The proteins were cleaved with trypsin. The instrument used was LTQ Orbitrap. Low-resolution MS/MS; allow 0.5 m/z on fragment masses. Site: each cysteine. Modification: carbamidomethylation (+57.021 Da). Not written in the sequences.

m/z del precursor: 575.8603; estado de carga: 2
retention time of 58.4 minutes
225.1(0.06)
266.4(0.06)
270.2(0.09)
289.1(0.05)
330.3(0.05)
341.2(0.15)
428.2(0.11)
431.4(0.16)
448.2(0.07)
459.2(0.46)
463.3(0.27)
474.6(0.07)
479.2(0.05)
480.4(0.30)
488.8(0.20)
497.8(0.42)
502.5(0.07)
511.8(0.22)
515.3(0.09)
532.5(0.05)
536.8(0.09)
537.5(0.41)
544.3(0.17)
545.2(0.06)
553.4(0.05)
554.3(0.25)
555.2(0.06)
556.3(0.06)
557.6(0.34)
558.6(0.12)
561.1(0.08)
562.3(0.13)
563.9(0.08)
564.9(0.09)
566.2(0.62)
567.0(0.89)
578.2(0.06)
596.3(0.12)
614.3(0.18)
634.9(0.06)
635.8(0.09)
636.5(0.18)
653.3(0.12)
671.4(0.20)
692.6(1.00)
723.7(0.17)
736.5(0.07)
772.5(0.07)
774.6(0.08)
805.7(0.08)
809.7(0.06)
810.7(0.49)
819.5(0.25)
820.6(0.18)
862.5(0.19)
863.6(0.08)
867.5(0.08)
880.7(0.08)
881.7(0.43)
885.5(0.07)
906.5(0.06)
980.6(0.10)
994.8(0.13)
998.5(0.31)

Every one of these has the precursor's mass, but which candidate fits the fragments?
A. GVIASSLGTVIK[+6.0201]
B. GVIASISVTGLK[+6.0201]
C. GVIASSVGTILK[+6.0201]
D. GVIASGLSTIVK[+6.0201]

C

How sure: 99%
Assigned peaks: 266.4 -> y2 | 270.2 -> b3 | 341.2 -> b4 | 428.2 -> b5 | 463.3 -> y4-17 | 480.4 -> y4 | 497.8 -> y10^2 | 515.3 -> b6 | 537.5 -> y5 | 567.0 -> prec-18^2 | 596.3 -> b7-18 | 614.3 -> b7 | 636.5 -> y6 | 653.3 -> b8-18 | 671.4 -> b8 | 723.7 -> y7 | 772.5 -> b9 | 810.7 -> y8 | 867.5 -> b10-18 | 881.7 -> y9 | 885.5 -> b10 | 980.6 -> b11-18 | 994.8 -> y10 | 998.5 -> b11